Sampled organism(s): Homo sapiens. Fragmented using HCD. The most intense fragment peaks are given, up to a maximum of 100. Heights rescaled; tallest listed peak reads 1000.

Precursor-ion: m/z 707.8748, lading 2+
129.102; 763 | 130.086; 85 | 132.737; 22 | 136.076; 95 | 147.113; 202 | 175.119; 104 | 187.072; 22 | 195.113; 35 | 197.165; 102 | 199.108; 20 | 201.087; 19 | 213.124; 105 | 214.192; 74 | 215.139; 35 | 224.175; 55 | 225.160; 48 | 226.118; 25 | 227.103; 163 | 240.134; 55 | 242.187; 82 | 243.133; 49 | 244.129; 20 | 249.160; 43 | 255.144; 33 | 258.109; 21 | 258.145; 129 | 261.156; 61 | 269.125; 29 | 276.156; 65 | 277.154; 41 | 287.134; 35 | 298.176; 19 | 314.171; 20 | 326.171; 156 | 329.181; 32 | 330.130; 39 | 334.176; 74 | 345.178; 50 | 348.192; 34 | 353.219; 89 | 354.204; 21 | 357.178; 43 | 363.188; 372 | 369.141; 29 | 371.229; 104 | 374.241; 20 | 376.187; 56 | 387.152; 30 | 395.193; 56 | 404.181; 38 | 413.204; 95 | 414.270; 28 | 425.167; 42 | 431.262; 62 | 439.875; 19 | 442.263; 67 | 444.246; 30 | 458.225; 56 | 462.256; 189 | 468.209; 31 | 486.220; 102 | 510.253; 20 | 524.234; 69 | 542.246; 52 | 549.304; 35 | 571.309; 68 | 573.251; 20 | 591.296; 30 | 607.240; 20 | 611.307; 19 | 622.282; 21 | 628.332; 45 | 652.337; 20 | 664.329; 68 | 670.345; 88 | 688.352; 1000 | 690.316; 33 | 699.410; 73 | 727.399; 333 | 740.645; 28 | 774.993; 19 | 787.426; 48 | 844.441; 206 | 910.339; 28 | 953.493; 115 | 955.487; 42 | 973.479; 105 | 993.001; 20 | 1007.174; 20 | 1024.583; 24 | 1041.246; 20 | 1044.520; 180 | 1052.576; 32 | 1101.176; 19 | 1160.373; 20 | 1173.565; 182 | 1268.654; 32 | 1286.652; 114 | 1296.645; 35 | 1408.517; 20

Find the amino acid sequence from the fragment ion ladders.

Given a precursor m/z of 707.8748 and a charge of 2+, the neutral mass equals 1413.735 Da.

y series, C-terminal residue first, counted from water plus a proton (19.018):
y1 147.113: +128.095 = K
y2 276.156: +129.043 = E
y3 363.188: +87.032 = S
y4 462.256: +99.068 = V
y5 591.296: +129.040 = E
y6 688.352: +97.056 = P
y7 787.426: +99.074 = V
y8 844.441: +57.015 = G
y9 973.479: +129.038 = E
y10 1044.520: +71.041 = A
y11 1173.565: +129.045 = E
y12 1286.652: +113.087 = L/I
MH+ - last y ion: 128.09 = K

Reading the b ions from the N-terminus, with a proton (1.007) as the start:
b2 242.187: +241.180 = possibly K + L/I
b3 371.229: +129.042 = E
b4 442.263: +71.034 = A
b5 571.309: +129.046 = E
b6 628.332: +57.023 = G
b7 727.399: +99.067 = V
b9 953.493: +226.094 = possibly E + P

matched_peptide = KLEAEGVPEVSEK; calculated_mass = 1413.735 Da. Note that the steps do not separate L from I.

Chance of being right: 0.99
Marked peaks: 147.113 y1 +K, 276.156 y2 +E, 363.188 y3 +S, 462.256 y4 +V, 591.296 y5 +E, 688.352 y6 +P, 787.426 y7 +V, 844.441 y8 +G, 973.479 y9 +E, 1044.520 y10 +A, 1173.565 y11 +E, 1286.652 y12 +L, 242.187 b2 +KL, 371.229 b3 +E, 442.263 b4 +A, 571.309 b5 +E, 628.332 b6 +G, 727.399 b7 +V, 953.493 b9 +PE, 129.102 y1-H2O, 130.086 y1-NH3, 258.145 y2-H2O, 345.178 y3-H2O, 444.246 y4-H2O, 670.345 y6-H2O, 224.175 b2-H2O, 225.160 b2-NH3, 353.219 b3-H2O, 354.204 b3-NH3, 611.307 b6-NH3, 214.192 a2, 414.270 a4, 187.072 int. EG, 199.108 int. PE-CO, 201.087 int. EA, 215.139 int. LE-CO, 227.103 int. PE, 243.133 int. LE, 258.109 int. AEG, 314.171 int. LEA, 326.171 int. VPE, 330.130 int. EAE, 357.178 int. AEGV, 387.152 int. EAEG, 413.204 int. PEVS, 542.246 int. PEVSE